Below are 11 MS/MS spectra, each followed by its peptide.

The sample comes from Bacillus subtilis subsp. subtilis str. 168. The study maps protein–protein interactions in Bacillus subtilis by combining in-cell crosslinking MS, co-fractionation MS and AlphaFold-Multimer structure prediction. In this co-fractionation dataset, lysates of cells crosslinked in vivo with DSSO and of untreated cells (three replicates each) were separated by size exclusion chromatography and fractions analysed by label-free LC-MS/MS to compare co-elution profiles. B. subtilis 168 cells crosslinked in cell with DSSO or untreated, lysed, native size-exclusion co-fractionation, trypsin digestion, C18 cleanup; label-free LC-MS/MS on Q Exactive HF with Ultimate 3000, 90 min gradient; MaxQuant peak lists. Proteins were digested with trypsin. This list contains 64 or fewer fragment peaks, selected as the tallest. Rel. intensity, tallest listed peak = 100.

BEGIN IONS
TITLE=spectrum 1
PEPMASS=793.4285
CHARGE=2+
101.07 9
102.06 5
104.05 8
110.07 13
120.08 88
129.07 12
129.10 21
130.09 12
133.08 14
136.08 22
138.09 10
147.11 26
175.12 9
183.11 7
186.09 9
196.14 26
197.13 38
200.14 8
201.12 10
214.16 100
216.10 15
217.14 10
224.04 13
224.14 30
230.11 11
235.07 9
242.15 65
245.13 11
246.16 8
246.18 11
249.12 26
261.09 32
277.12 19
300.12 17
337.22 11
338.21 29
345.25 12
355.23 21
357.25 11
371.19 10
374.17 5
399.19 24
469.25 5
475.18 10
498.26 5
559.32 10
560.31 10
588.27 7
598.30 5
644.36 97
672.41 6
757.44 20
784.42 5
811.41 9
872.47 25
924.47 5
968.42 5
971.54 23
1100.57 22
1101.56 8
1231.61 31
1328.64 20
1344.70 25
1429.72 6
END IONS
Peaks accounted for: [(101.07, "a1"), (102.06, "imm. E"), (104.05, "imm. M"), (129.10, "y1-H2O"), (130.09, "y1-NH3"), (147.11, "y1"), (214.16, "a2"), (217.14, "int. IM-CO"), (224.14, "b2-H2O"), (242.15, "b2"), (245.13, "int. IM"), (246.18, "y2"), (261.09, "int. ME"), (300.12, "int. PSD"), (337.22, "b3-H2O"), (338.21, "b3-NH3"), (345.25, "y3"), (355.23, "b3"), (374.17, "int. IME"), (399.19, "int. PSDV"), (469.25, "b4-NH3"), (475.18, "int. MEVD"), (598.30, "b5-NH3"), (644.36, "y6"), (757.44, "y7"), (784.42, "precursor-H2O++"), (811.41, "b7-H2O"), (872.47, "y8"), (924.47, "b8-H2O"), (971.54, "y9"), (1100.57, "y10"), (1231.61, "y11"), (1344.70, "y12")]
Leading candidate: QIIMEVDIPSDVVK, 99%
PTMs: none
Molecular formula: C70H120N16O23S
Neutral mass: 1584.842 Da
Order not fixed by the main ion series: Q1-I2, P9-D11

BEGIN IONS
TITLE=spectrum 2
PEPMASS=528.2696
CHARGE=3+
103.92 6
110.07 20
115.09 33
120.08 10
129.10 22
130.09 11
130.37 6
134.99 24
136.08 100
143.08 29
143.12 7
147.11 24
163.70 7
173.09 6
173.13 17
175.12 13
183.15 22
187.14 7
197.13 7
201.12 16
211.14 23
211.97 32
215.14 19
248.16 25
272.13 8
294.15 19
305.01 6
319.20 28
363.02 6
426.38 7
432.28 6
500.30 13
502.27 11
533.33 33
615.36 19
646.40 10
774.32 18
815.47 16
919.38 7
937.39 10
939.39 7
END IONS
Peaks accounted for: [(110.07, "imm. H"), (129.10, "a2"), (130.09, "y1-NH3"), (136.08, "imm. Y"), (147.11, "y1"), (173.09, "int. AT"), (187.14, "int. LT-CO"), (197.13, "int. LT-H2O"), (215.14, "int. LT"), (248.16, "y2"), (294.15, "b3"), (319.20, "y3"), (432.28, "y4"), (533.33, "y5"), (646.40, "y6"), (774.32, "b7"), (919.38, "b8-H2O"), (937.39, "b8")]
Leading candidate: GVHYAMDYLTLATK, 99%
PTMs: none
Molecular formula: C72H111N17O21S
Neutral mass: 1581.787 Da
Order not fixed by the main ion series: G1-H3, Y4-D7

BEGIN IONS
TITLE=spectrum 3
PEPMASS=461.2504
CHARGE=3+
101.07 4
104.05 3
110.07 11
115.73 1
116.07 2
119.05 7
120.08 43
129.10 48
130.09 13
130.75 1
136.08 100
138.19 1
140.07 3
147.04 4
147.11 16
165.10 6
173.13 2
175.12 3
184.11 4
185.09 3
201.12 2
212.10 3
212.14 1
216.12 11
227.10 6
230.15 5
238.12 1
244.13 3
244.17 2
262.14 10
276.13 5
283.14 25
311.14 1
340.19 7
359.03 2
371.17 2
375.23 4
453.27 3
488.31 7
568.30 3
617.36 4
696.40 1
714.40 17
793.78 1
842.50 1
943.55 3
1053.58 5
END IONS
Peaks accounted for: [(101.07, "imm. Q"), (120.08, "imm. F"), (129.10, "y1-H2O"), (130.09, "y1-NH3"), (136.08, "imm. Y"), (147.11, "y1"), (212.14, "int. TK-H2O"), (227.10, "int. PE"), (230.15, "int. TK"), (244.13, "y2-H2O"), (262.14, "y2"), (283.14, "a2"), (311.14, "b2"), (340.19, "int. PEL"), (375.23, "y3"), (453.27, "int. PELL"), (488.31, "y4"), (568.30, "int. PELLD"), (617.36, "y5"), (696.40, "y6-H2O"), (714.40, "y6"), (842.50, "y7"), (943.55, "y8"), (1053.58, "y9-H2O")]
Leading candidate: YFQTKPELLDK, 99%
PTMs: none
Molecular formula: C65H100N14O19
Neutral mass: 1380.729 Da
Order not fixed by the main ion series: Y1-F2

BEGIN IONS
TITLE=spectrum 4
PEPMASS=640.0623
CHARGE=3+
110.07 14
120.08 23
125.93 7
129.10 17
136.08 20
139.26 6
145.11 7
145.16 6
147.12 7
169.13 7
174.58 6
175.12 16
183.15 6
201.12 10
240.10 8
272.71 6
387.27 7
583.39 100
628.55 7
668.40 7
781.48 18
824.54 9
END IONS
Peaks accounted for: [(175.12, "y1"), (387.27, "y3"), (583.39, "y5"), (668.40, "b6"), (781.48, "b7"), (824.54, "y7")]
Leading candidate: DKTPLLLIAEQIPVLVR, 90%
PTMs: none
Molecular formula: C89H156N22O24
Neutral mass: 1917.165 Da
Order not fixed by the main ion series: D1-L6, I8-E10, Q11-I12, P13-V14, L15-V16

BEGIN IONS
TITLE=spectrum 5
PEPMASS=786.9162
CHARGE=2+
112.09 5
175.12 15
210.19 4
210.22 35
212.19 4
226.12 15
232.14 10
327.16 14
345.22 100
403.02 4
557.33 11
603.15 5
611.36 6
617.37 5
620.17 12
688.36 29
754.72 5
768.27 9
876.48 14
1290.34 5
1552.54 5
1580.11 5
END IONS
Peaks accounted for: [(112.09, "imm. R-NH3"), (175.12, "y1"), (226.12, "b2"), (327.16, "b3"), (611.36, "y5"), (876.48, "y7")]
Leading candidate: PQTEQIHQHSVLR, 90%
PTMs: none
Molecular formula: C67H109N23O21
Neutral mass: 1571.818 Da
Order not fixed by the main ion series: P1-Q2, E4-I6, H7-Q8, H9-L12

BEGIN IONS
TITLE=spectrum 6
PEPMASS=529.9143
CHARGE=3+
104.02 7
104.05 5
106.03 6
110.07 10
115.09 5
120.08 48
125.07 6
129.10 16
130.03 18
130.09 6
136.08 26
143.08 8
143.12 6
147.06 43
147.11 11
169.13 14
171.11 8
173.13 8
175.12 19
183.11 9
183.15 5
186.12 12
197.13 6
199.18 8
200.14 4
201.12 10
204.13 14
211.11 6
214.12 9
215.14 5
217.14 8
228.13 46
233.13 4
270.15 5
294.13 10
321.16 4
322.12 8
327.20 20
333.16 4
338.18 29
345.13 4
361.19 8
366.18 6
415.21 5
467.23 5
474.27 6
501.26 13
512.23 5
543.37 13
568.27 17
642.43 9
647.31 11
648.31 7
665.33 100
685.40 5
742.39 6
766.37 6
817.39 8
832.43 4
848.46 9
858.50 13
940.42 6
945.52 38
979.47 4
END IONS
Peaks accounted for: [(120.08, "imm. F"), (136.08, "imm. Y"), (175.12, "y1"), (186.12, "int. NV-CO"), (200.14, "a2"), (211.11, "b2-NH3"), (214.12, "int. NV"), (228.13, "b2"), (294.13, "int. FC[+71.0371]-CO"), (321.16, "y2-NH3"), (322.12, "int. FC[+71.0371]"), (327.20, "b3"), (333.16, "y5++"), (338.18, "y2"), (361.19, "int. NVF"), (467.23, "y3"), (474.27, "b4"), (568.27, "y4"), (647.31, "y5-H2O"), (665.33, "y5"), (766.37, "y6"), (940.42, "y7")]
Leading candidate: INVFC[+71.0371]C[+71.0371]TPTEYR, 90%
Neutral mass: 1586.721 Da

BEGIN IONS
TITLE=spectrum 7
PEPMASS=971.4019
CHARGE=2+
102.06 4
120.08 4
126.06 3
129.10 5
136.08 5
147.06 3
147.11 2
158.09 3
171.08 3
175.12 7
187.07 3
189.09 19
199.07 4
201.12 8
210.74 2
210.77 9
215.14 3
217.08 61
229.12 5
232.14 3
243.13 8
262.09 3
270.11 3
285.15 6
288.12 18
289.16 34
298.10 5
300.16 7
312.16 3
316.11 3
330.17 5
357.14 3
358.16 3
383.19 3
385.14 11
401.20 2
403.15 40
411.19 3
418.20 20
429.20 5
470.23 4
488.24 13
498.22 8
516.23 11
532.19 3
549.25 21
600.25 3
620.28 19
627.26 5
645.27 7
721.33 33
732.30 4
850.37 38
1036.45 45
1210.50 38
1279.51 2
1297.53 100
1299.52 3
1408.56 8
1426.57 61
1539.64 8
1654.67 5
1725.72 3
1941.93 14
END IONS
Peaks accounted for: [(102.06, "imm. E"), (158.09, "y1-NH3"), (175.12, "y1"), (187.07, "int. AD"), (189.09, "a2"), (199.07, "b2-H2O"), (201.12, "int. DL-CO"), (215.14, "int. LE-CO"), (217.08, "b2"), (229.12, "int. DL"), (232.14, "y2"), (243.13, "int. LE"), (262.09, "int. SC[+71.0371]"), (270.11, "b3-H2O"), (288.12, "b3"), (289.16, "y3"), (298.10, "int. EAD-H2O"), (300.16, "int. ADL"), (312.16, "int. LES-H2O"), (316.11, "int. EAD"), (330.17, "int. LES"), (358.16, "int. DLE"), (385.14, "b4-H2O"), (403.15, "b4"), (418.20, "y4"), (429.20, "int. EADL"), (488.24, "a5"), (498.22, "b5-H2O"), (516.23, "b5"), (549.25, "y5"), (620.28, "y6"), (627.26, "b6-H2O"), (645.27, "b6"), (721.33, "y7"), (732.30, "b7"), (850.37, "y8"), (1036.45, "y9"), (1210.50, "y10"), (1279.51, "y11-H2O"), (1297.53, "y11"), (1408.56, "y12-H2O"), (1426.57, "y12"), (1654.67, "y14"), (1725.72, "y15")]
Leading candidate: SEADLESC[+71.0371]WETAMEGGR, 90%
Neutral mass: 1940.789 Da

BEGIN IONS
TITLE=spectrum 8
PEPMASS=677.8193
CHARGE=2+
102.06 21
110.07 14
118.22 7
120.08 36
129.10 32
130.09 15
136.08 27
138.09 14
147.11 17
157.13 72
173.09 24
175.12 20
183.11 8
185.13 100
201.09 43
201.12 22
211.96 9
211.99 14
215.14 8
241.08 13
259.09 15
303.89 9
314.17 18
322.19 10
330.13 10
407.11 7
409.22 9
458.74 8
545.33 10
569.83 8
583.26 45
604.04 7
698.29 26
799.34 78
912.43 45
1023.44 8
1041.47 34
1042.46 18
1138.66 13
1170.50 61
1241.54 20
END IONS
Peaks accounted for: [(102.06, "imm. E"), (120.08, "imm. F"), (157.13, "a2"), (173.09, "int. AE-CO"), (175.12, "y1"), (185.13, "b2"), (201.09, "int. AE"), (215.14, "int. LT"), (241.08, "int. EE-H2O"), (259.09, "int. EE"), (314.17, "b3"), (322.19, "y2"), (409.22, "y3"), (583.26, "y4"), (698.29, "y5"), (799.34, "y6"), (912.43, "y7"), (1023.44, "y8-H2O"), (1041.47, "y8"), (1170.50, "y9"), (1241.54, "y10")]
Leading candidate: LAEELTDC[+71.0371]SFR, 90%
Neutral mass: 1353.624 Da

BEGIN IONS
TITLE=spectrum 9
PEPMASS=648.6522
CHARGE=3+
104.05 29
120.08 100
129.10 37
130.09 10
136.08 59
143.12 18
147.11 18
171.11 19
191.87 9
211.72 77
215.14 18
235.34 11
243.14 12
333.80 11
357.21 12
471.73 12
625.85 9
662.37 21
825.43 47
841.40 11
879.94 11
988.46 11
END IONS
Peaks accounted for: [(104.05, "imm. M"), (120.08, "imm. F"), (129.10, "y1-H2O"), (130.09, "y1-NH3"), (136.08, "imm. Y"), (143.12, "int. LG-CO"), (147.11, "y1"), (171.11, "int. LG"), (357.21, "y3-H2O"), (662.37, "y6"), (825.43, "y7"), (841.40, "b8"), (988.46, "b9")]
Leading candidate: KPNDELGSFMYSLSEVK, 90%
PTMs: none
Molecular formula: C86H134N20O29S
Neutral mass: 1942.935 Da
Order not fixed by the main ion series: K1-S8, S12-V16

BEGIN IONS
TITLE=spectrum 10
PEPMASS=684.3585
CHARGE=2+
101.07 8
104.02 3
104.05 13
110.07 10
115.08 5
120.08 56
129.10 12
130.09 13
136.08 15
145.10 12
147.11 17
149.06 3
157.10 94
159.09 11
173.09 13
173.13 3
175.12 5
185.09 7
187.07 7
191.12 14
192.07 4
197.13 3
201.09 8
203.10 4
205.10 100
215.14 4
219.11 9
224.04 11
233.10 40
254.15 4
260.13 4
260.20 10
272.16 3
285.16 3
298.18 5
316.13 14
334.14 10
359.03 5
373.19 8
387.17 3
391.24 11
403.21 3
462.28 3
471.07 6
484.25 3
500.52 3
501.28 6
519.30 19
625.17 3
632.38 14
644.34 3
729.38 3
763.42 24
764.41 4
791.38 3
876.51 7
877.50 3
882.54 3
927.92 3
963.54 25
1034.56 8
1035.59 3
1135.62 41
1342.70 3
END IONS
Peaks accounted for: [(104.05, "imm. M"), (129.10, "y1-H2O"), (130.09, "y1-NH3"), (145.10, "int. TA-CO"), (147.11, "y1"), (173.09, "int. TA"), (205.10, "a2"), (233.10, "b2"), (254.15, "int. ASL-H2O"), (260.13, "int. TAS"), (260.20, "y2"), (272.16, "int. ASL"), (316.13, "b3-H2O"), (334.14, "b3"), (373.19, "int. MLGA"), (387.17, "b4-H2O"), (391.24, "y3"), (462.28, "y4"), (519.30, "y5"), (632.38, "y6"), (763.42, "y7"), (876.51, "y8"), (963.54, "y9"), (1135.62, "y11")]
Leading candidate: TMTASLMLGAMLK, 99%
PTMs: none
Molecular formula: C58H106N14O17S3
Neutral mass: 1366.702 Da
Order not fixed by the main ion series: T1-M2

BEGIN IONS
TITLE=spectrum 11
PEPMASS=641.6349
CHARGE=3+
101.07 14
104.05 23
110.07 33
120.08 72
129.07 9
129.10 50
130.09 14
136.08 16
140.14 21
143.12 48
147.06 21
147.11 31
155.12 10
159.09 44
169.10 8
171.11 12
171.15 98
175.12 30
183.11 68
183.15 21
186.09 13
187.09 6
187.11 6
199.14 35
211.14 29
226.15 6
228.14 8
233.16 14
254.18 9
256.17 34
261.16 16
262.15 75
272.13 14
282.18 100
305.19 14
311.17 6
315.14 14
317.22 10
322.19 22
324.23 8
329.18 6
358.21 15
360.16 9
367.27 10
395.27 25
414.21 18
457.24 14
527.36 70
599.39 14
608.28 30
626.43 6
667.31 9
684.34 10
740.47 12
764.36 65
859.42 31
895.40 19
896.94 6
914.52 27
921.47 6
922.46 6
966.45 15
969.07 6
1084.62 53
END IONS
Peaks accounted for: [(101.07, "a2"), (104.05, "imm. M"), (129.07, "b2"), (129.10, "y1-H2O"), (130.09, "y1-NH3"), (147.11, "y1"), (305.19, "y3"), (608.28, "y5"), (667.31, "b8-NH3"), (684.34, "b8"), (764.36, "y7"), (895.40, "y8"), (966.45, "y9")]
Leading candidate: GANGIDGVVSSAMGVC[+71.0371]EGTK, 90%
Neutral mass: 1921.883 Da